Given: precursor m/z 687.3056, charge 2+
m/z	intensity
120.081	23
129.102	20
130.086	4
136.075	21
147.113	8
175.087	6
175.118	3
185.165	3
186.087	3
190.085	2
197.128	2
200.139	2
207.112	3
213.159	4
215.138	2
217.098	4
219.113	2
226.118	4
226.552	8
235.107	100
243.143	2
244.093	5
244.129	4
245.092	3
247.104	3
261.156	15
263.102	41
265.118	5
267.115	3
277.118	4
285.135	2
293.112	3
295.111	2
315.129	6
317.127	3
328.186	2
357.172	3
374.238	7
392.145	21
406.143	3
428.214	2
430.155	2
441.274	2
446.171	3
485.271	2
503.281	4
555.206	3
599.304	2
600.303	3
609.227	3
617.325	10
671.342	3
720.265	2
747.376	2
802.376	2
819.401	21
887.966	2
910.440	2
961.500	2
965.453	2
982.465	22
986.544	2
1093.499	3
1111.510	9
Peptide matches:
1) DFEYMANELNK - 99%
Modified residues: none; Chemical formula: C60H88N14O21S; Monoisotopic mass: 1372.5969 Da; Intensity explained: 83%; Cleavages seen: 8 of 10; Protein: Esterase/lipase (Ferpe_1187, H9UCN7); Position in protein: 36-46; Neutral mass: 1372.597 Da
Fragment annotation:
imm F: 120.08
y1-H2O: 129.10
y1-NH3: 130.09
imm Y: 136.08
y1: 147.11
int. AN: 186.09
a2: 235.11
y2-H2O: 243.14
int. NE: 244.09
y2-NH3: 244.13
b2-H2O: 245.09
y2: 261.16
b2: 263.10
int. EY-CO: 265.12
int. YM-CO: 267.12
int. FE: 277.12
int. EY: 293.11
int. YM: 295.11
int. ANE: 315.13
int. MAN: 317.13
y3: 374.24
b3: 392.15
int. ANEL: 428.21
int. MANE: 446.17
y4-H2O: 485.27
y4: 503.28
b4: 555.21
y5-NH3: 600.30
y5: 617.33
y7-NH3: 802.38
y7: 819.40
y8: 982.47
y9-H2O: 1093.50
y9: 1111.51

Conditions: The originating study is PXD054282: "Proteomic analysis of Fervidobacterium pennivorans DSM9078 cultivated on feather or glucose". The sample derives from Fervidobacterium pennivorans DSM 9078. Digestion: trypsin. Acquisition instrument: Orbitrap Exploris 480.